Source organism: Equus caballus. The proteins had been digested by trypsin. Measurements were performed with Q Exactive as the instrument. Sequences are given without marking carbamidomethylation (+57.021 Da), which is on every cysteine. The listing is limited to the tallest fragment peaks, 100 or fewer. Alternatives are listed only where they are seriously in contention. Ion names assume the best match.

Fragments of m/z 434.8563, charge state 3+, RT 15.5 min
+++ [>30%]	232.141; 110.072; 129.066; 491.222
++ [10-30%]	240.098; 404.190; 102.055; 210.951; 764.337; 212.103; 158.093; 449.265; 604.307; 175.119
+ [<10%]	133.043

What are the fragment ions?
- 175.119: y1 +R
- 232.141: y2 +G
- 404.190: y4 +GN(deam)
- 491.222: y5 +S
- 604.307: y6 +I
- 764.337: y7 +C
- 158.093: y1-NH3
- 240.098: b2-H2O
- 102.055: a1
- 110.072: imm. H
- 133.043: imm. C(cam)

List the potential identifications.
EQGSHCISGN(deam)GR
Conf.: 0.99
Could also be: none in contention

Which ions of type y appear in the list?
y1, y2, y4, y5, y6 and y7.

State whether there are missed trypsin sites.
Count: 0.